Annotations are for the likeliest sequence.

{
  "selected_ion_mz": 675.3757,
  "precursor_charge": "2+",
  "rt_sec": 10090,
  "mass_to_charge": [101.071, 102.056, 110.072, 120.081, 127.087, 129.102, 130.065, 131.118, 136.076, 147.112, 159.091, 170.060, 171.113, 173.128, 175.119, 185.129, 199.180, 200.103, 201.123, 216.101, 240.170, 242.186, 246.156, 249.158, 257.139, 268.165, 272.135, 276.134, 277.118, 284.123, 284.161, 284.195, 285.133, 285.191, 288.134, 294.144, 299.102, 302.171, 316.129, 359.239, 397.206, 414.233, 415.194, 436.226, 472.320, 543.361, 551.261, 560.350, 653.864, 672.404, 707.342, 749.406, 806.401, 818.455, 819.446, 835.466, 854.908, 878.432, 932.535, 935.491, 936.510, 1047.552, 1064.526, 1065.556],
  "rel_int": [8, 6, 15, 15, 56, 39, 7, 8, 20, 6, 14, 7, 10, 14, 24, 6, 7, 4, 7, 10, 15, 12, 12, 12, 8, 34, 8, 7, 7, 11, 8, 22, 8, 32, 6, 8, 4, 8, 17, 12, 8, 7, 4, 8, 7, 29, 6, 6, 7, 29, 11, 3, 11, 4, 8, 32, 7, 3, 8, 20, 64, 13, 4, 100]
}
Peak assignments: 1065.556: y9, 936.510: y8, 129.102: a1, 268.165: b2-NH3, 285.191: b2, 835.466: y7, 543.361: y5, 672.404: y6, 175.119: y1, 136.076: imm. Y, 1047.552: y9-H2O, 359.239: y3, 246.156: y2, 397.206: b3-NH3, 414.233: b3, 472.320: y4, 185.129: int(AL), 102.056: imm. E, 878.432: b7
Suggested sequence: [Carbamyl]-LKETYEALLAR
Match confidence: 99%
Not ruled out: -
PTMs: carbamylation on the N-terminus; Chemical formula: C60H100N16O19; Calculated monoisotopic mass: 1348.7351 Da; Share of listed intensity explained: 51%; Bonds covered: 9 of 10

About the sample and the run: The sample was prepared from Homo sapiens. Sample details: strain: LoVo. Enzyme: trypsin. The technique used to fragment the peptides was HCD.